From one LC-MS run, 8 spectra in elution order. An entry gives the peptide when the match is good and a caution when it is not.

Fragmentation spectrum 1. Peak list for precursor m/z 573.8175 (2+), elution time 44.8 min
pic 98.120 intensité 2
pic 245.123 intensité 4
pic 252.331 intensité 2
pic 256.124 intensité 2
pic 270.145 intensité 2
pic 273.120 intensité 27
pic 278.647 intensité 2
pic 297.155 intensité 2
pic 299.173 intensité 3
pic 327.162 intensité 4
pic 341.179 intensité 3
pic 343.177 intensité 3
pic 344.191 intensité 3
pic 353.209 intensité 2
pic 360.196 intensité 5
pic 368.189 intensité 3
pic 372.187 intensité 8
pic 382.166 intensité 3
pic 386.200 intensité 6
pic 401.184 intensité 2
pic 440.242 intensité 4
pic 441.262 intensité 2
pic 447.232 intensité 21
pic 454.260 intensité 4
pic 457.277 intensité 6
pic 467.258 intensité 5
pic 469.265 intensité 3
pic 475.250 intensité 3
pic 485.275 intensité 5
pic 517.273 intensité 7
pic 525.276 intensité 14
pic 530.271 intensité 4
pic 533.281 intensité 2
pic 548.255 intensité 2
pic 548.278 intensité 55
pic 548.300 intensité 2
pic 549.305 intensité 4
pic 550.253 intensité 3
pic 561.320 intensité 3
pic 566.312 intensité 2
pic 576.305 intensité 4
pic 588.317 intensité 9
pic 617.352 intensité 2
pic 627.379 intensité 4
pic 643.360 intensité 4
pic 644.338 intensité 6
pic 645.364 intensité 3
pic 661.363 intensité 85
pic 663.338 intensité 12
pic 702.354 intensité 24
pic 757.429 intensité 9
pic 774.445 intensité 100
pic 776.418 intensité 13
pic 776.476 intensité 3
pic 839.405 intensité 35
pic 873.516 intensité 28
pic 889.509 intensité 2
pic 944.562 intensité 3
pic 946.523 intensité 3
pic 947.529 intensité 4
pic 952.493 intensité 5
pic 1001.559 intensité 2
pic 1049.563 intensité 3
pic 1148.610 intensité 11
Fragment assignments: no ion series assigned
Interpretation: no peptide assigned
Part of the spectrum fits: GSGAVLLTSQGR (2+, m/z 573.32): 273.120 [b4], 372.187 [b5], 447.232 [y4], 485.275 [b6], 548.278 [y5], 661.363 [y6], 774.445 [y7], 873.516 [y8]

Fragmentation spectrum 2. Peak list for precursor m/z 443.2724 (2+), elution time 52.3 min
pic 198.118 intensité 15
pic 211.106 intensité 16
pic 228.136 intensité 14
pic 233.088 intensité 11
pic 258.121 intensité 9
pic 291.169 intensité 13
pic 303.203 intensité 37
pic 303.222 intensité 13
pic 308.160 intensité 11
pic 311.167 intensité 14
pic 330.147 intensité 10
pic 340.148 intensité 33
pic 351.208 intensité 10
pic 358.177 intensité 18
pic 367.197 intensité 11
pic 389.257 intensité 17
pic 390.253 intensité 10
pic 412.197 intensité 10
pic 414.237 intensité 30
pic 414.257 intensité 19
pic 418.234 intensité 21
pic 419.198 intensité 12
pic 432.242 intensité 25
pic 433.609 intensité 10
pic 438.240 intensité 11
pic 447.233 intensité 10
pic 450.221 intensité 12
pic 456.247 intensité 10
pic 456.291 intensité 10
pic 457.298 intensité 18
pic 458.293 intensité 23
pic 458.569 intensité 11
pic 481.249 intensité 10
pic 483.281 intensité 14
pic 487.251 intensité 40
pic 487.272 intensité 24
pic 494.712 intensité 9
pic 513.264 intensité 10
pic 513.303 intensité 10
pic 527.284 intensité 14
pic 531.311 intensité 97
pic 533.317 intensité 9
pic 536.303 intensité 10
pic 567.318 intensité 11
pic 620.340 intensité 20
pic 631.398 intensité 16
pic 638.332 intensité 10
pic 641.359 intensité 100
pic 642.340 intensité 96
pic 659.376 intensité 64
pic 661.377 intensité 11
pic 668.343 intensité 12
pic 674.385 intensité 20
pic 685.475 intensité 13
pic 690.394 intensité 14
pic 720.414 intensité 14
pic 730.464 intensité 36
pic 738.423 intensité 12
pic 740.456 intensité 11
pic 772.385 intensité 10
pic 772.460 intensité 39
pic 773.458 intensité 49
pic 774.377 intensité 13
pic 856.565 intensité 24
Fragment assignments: 303.203 [y3], 432.242 [y4], 531.311 [y5], 659.376 [y6], 772.460 [y7], 414.237 [y4-H2O], 513.303 [y5-H2O], 641.359 [y6-H2O], 642.340 [y6-NH3], 456.247 [internal-QVEV]
Interpretation: LLQVEVGK
Confidence: highly likely

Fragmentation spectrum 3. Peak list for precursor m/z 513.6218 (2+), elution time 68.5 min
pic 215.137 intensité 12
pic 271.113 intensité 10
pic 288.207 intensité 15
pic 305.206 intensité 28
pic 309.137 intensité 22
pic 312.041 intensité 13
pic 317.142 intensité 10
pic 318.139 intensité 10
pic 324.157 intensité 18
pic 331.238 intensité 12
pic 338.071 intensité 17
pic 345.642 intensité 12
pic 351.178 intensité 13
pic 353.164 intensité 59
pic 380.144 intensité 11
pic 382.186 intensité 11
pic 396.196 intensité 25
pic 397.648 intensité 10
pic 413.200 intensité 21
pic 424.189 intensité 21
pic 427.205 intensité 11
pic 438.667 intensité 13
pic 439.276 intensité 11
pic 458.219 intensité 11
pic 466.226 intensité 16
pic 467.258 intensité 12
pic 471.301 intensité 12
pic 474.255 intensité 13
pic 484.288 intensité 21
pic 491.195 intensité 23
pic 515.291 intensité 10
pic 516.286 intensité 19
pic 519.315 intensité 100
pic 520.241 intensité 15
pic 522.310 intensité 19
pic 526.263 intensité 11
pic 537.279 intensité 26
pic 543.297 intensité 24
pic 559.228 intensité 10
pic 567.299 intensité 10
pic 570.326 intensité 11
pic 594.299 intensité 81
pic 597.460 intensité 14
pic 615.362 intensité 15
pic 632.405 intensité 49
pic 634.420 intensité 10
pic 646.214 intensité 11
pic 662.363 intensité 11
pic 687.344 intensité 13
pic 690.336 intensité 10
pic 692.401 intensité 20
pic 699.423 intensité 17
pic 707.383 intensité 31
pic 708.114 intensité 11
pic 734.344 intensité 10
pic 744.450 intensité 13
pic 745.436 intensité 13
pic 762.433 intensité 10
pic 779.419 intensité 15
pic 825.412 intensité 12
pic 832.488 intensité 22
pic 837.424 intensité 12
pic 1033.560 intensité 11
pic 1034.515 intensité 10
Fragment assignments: no ion series assigned
Interpretation: no peptide assigned

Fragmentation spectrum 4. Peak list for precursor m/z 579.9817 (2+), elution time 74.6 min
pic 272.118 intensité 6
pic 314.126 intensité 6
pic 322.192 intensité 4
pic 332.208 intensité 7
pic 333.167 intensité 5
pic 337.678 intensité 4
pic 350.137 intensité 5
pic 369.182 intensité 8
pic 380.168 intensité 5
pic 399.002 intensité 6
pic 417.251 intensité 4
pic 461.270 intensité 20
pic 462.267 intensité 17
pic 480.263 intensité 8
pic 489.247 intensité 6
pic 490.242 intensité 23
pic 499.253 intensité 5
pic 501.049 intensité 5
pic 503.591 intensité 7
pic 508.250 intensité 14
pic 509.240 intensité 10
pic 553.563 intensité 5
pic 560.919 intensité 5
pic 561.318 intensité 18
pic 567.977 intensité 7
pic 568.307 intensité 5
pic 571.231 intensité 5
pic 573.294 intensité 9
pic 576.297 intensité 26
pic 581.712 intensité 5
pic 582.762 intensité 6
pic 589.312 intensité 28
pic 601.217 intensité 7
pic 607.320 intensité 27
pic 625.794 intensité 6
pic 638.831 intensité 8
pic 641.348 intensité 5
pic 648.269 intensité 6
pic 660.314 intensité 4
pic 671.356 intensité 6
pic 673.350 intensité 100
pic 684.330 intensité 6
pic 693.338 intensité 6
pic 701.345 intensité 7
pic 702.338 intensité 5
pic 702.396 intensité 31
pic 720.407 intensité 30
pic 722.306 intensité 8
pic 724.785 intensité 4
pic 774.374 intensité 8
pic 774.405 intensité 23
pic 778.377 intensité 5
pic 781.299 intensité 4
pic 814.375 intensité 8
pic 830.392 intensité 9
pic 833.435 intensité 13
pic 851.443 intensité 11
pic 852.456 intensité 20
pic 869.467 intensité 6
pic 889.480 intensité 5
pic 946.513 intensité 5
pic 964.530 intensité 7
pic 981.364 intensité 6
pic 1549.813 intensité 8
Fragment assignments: no ion series assigned
Interpretation: unassigned

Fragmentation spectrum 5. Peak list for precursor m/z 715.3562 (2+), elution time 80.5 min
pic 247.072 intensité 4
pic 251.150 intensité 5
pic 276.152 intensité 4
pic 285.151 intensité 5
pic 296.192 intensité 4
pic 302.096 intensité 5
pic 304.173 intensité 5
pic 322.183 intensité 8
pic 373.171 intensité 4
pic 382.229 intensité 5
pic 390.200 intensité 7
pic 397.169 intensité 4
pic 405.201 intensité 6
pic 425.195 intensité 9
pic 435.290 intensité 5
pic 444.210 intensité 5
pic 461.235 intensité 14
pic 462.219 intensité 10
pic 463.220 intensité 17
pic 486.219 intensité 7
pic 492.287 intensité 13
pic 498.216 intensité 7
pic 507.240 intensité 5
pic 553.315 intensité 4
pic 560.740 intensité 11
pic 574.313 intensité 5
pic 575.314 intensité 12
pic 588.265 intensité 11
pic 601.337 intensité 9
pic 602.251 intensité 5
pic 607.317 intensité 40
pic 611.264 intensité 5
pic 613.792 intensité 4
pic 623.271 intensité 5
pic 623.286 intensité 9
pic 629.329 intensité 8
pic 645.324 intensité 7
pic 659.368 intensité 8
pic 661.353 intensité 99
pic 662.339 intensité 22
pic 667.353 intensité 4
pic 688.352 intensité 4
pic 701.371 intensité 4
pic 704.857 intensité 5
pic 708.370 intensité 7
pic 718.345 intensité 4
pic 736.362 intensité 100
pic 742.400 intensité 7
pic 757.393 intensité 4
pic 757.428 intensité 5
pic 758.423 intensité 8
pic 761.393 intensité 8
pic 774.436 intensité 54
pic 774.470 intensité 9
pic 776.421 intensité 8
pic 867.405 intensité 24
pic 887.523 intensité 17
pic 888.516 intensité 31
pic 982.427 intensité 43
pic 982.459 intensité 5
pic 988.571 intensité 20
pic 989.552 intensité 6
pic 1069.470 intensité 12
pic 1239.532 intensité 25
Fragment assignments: no ion series assigned
Interpretation: unassigned

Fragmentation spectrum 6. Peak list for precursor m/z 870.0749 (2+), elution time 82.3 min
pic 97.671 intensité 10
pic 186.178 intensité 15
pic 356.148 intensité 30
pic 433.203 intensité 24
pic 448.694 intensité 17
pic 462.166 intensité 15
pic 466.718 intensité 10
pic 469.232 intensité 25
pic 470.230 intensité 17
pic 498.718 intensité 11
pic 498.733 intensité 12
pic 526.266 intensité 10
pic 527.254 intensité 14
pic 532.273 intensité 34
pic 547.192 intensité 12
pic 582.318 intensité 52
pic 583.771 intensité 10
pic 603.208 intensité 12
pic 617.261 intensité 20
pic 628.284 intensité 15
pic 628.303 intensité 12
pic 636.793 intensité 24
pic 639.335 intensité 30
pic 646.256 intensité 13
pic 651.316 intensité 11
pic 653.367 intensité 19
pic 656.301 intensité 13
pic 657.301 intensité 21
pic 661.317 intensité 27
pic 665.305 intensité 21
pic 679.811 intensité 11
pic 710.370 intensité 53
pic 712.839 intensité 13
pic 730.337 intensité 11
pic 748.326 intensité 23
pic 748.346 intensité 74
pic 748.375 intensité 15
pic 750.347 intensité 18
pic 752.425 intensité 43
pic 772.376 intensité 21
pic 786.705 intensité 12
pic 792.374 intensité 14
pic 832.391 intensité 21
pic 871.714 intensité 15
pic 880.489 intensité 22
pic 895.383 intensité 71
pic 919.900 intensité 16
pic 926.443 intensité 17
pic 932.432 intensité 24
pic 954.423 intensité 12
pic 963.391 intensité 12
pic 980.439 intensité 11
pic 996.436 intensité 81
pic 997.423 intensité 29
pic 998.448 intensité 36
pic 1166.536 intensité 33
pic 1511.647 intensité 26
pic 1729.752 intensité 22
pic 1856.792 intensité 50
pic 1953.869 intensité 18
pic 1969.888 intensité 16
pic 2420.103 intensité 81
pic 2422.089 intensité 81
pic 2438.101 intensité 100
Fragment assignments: no ion series assigned
Interpretation: no peptide assigned

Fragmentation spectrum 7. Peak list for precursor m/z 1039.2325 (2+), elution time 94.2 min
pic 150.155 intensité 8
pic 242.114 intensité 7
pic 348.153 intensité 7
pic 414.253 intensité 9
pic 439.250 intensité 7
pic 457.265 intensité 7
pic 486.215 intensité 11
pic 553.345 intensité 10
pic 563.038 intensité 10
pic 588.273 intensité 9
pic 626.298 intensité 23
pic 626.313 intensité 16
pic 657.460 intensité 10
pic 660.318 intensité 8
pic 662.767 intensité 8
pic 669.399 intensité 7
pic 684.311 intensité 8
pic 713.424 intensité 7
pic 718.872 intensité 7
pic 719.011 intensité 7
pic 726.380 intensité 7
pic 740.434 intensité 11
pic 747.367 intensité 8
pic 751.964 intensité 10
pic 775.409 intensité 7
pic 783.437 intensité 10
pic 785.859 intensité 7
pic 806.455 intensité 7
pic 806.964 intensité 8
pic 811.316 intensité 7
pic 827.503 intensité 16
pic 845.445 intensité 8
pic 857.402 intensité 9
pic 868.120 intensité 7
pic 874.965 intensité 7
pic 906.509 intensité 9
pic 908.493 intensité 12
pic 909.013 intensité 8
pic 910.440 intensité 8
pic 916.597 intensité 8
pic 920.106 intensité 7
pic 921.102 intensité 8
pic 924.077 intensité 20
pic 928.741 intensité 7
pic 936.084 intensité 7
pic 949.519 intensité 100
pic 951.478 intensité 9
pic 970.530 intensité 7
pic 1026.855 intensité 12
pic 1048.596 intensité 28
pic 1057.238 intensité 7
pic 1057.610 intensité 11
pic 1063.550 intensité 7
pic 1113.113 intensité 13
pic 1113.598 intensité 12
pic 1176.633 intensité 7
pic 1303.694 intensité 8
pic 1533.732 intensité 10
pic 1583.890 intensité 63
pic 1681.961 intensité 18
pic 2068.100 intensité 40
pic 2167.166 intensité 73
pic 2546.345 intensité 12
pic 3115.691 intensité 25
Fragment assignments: no ion series assigned
Interpretation: not identified

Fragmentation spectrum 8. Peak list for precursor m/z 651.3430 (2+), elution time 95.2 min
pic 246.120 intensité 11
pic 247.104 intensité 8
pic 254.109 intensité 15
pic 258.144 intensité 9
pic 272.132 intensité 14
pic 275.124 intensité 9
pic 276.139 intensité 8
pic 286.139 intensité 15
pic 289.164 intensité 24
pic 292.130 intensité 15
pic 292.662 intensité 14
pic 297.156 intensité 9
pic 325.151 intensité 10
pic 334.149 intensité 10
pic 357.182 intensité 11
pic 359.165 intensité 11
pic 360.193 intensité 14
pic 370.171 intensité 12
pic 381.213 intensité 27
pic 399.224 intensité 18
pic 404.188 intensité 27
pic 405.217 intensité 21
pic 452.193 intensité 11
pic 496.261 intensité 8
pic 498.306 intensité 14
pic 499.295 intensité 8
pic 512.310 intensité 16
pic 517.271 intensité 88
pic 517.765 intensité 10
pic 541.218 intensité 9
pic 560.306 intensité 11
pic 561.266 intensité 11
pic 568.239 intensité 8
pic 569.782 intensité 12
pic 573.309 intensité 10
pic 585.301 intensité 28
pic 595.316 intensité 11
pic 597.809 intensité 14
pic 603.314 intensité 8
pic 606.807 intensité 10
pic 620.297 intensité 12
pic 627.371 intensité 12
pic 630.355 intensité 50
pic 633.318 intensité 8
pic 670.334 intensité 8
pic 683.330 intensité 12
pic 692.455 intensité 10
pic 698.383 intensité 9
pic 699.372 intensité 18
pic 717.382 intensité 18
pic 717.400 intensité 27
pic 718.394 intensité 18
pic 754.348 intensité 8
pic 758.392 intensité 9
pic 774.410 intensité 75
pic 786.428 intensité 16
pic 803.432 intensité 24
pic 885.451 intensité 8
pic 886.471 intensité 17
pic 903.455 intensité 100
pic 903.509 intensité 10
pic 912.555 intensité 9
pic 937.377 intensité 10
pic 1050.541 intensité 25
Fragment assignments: 289.164 [y2], 404.188 [y3], 517.271 [y4], 272.132 [y2-NH3]
Interpretation: KTNLVNDLDNR
Confidence: about even

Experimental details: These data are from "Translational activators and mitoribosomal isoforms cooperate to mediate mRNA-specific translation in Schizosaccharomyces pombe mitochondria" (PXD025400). This one is from Schizosaccharomyces pombe 927. The study identifies translational activators (Cbp7, Cbp8) and partners controlling Cytb and Cox1 synthesis in fission yeast mitochondria. cMyc-tagged Cbp7, Mrh5 and Ppr4 were immunoprecipitated from mitochondrial extracts, with an untagged wild type as control, and co-purifying proteins were identified by LC-MS/MS. Sample conditions: material: mitochondria; extract: anti-cMyc immunoprecipitate. For digestion, trypsin was used. Instrument | timsTOF Pro.